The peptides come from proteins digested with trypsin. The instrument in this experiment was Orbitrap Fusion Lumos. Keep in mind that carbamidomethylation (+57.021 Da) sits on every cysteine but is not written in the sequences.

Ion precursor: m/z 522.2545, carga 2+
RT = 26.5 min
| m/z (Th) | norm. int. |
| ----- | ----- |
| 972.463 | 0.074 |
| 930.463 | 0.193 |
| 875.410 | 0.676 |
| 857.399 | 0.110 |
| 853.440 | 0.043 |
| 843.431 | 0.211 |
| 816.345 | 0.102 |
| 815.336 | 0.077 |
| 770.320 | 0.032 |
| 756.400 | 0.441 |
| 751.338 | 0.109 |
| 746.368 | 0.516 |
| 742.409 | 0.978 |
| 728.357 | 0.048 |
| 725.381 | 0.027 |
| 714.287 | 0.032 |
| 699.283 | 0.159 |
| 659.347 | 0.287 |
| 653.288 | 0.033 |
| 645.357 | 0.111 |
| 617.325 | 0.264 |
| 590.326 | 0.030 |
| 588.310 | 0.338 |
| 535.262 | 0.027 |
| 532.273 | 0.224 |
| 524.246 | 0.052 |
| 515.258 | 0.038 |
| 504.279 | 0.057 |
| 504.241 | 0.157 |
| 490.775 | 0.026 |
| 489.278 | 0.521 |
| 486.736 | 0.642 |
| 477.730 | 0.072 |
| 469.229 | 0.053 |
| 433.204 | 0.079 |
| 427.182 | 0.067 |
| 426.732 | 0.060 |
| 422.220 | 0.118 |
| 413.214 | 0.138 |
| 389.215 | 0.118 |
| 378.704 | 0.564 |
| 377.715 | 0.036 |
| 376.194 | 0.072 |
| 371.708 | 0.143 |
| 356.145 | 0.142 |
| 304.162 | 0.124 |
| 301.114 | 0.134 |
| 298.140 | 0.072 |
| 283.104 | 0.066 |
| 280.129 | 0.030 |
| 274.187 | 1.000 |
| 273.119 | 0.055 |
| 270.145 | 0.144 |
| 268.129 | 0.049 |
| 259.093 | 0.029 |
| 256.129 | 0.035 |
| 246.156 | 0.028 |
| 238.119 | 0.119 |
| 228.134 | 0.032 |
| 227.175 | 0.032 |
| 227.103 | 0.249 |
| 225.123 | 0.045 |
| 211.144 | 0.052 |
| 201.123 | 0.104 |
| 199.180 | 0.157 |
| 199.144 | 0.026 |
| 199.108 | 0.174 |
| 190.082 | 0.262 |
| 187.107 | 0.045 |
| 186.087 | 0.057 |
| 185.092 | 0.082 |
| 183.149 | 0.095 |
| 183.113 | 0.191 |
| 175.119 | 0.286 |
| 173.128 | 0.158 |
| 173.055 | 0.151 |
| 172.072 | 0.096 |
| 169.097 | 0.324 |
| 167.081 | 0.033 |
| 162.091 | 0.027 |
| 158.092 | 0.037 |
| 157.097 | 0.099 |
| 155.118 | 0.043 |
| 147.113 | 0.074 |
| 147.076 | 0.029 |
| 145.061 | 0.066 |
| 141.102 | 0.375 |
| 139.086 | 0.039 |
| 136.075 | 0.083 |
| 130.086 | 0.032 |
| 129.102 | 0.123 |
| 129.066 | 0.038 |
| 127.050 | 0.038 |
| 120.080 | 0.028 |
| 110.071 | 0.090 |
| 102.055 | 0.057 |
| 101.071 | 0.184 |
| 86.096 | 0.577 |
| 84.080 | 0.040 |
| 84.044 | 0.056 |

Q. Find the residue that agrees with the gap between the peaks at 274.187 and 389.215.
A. Between the peaks lies a gap of 115.028, matching aspartate (D), for which the residue mass is 115.027.

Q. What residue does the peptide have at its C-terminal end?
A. Arginine, symbol R.

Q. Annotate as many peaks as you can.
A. 175.119 (y1 +R) | 274.187 (y2 +V) | 389.215 (y3 +D) | 504.241 (y4 +D) | 617.325 (y5 +L) | 746.368 (y6 +E) | 875.410 (y7 +E) | 972.463 (y8 +P) | 486.736 (y8 2+) | 169.097 (b2 +AP) | 298.140 (b3 +E) | 427.182 (b4 +E) | 770.320 (b7 +LDD) | 158.092 (y1-NH3) | 728.357 (y6-H2O) | 857.399 (y7-H2O) | 477.730 (y8-H2O 2+) | 280.129 (b3-H2O) | 141.102 (a2) | 270.145 (a3) | 356.145 (internal PEE) | 469.229 (internal PEEL) | 699.283 (internal PEELDD) | 84.044 (immonium E-H2O) | 86.096 (immonium L/I) | 102.055 (immonium E)

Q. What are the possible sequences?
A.
* APEELDDVR - 99%

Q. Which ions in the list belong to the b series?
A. b2, b3, b4 and b7.